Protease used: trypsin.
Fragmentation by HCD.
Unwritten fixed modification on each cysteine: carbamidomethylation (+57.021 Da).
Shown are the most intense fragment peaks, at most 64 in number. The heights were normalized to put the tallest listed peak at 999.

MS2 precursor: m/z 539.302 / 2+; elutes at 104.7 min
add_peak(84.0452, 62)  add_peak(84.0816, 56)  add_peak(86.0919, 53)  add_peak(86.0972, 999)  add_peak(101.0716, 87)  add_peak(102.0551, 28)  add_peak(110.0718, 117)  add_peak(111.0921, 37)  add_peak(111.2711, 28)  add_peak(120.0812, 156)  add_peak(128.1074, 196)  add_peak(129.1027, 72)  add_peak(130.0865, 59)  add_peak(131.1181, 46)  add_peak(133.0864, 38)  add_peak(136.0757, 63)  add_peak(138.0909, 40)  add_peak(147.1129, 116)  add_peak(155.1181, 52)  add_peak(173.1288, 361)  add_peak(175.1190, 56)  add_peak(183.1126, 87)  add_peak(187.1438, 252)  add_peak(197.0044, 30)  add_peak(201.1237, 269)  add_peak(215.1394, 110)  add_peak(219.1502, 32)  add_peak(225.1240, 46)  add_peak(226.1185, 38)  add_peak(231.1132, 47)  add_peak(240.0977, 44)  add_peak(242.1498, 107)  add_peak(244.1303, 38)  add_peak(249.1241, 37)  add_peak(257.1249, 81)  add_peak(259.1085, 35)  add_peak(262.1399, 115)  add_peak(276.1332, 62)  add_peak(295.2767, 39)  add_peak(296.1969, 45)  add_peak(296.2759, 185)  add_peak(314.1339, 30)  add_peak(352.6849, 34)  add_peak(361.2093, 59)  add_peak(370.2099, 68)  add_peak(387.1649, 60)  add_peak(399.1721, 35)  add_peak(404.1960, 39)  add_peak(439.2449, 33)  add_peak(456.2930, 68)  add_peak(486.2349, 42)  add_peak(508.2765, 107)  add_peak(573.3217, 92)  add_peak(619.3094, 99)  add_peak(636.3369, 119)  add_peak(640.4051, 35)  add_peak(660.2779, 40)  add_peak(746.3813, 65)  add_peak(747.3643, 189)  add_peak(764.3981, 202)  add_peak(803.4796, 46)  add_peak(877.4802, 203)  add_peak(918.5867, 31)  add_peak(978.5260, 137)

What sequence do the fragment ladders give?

Charge 2+ and m/z 539.302 put the neutral mass of the precursor at 1076.589 Da.

Take water plus a proton (19.018) as the start and read the y series from the C-terminus:
y1 147.1129: +128.0951 = K
y2 262.1399: +115.0270 = D
y3 361.2093: +99.0694 = V
y4 508.2765: +147.0672 = F
y5 636.3369: +128.0604 = Q
y6 764.3981: +128.0612 = Q
y7 877.4802: +113.0821 = L/I
y8 978.5260: +101.0458 = T
Last y ion to MH+: 99.07 = V

For the matched peptide, VTIQQFVDK, the calculated mass is 1076.587 Da. The ladders do not distinguish L from I.

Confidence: 0.99
Ion assignments:
  147.1129 y1
  262.1399 y2
  361.2093 y3
  508.2765 y4
  636.3369 y5
  764.3981 y6
  877.4802 y7
  439.2449 y7²⁺
  978.5260 y8
  201.1237 b2
  129.1027 y1-H2O
  130.0865 y1-NH3
  244.1303 y2-H2O
  619.3094 y5-NH3
  746.3813 y6-H2O
  747.3643 y6-NH3
  183.1126 b2-H2O
  296.1969 b3-H2O
  173.1288 a2
  187.1438 int(TI-CO)
  215.1394 int(TI)
  242.1498 int(IQ)
  257.1249 int(QQ)
  276.1332 int(QF)
  370.2099 int(IQQ)
  404.1960 int(QQF)
  84.0452 immonium Q-NH3
  84.0816 immonium K-NH3
  86.0972 immonium L/I
  101.0716 immonium Q
  120.0812 immonium F